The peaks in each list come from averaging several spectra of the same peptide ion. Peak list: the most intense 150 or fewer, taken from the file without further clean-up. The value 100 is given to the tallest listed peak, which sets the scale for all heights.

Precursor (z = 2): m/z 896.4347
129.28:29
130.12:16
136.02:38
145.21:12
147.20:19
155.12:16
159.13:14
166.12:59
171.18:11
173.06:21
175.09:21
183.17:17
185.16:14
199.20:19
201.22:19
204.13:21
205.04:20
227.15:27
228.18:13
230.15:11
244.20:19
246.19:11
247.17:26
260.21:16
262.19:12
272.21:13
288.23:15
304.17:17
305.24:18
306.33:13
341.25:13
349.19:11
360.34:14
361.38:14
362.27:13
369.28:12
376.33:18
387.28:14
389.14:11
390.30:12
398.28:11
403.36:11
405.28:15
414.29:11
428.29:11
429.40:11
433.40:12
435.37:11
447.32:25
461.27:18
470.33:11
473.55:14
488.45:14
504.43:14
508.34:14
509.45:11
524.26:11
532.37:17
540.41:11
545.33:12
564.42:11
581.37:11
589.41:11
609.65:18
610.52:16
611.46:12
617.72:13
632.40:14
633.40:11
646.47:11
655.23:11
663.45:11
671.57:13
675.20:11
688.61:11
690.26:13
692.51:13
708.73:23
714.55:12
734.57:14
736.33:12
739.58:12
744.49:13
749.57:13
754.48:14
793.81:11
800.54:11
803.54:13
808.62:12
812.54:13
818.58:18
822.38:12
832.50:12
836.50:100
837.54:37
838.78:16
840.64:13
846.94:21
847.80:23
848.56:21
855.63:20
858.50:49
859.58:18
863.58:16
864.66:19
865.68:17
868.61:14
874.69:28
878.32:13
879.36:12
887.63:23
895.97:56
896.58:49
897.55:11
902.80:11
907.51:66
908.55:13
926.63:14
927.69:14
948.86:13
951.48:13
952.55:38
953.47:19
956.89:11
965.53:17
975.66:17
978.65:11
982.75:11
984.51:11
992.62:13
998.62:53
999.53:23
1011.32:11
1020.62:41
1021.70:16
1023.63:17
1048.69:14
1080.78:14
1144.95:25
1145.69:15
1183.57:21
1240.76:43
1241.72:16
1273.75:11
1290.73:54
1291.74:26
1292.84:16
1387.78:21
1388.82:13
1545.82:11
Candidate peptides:
1. VM(ox)GTFGYLAPEYAATGK	0.99
Modified residues: oxidation on M2
Molecular formula: C82H122N18O25S
Monoisotopic mass: 1790.8549 Da
Explained intensity: 24%
Cleavages seen: 13 of 16
Order not fixed by the main ion series: V1-M2, P10-Y12
Matched peaks: immonium Y 136.02 | y(1) 147.20 | y(2) 204.13 | b(2) 247.17 | y(3)-NH3 288.23 | b(3) 304.17 | y(3) 305.24 | y(4) 376.33 | b(4)-H2O 387.28 | b(4) 405.28 | y(5) 447.32 | a(6) 581.37 | y(8) 836.50 | y(8)+i 837.54 | precursor-H2O²⁺ 887.63 | y(9) 907.51 | y(9)+i 908.55 | y(10) 1020.62 | y(10)+i 1021.70 | y(11) 1183.57 | y(12) 1240.76 | y(12)+i 1241.72 | y(13) 1387.78 | y(13)+i 1388.82 | y(15) 1545.82

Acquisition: This one is from Zea mays. Fragmentation | HCD. Fragment m/z values are accurate only to about 0.5.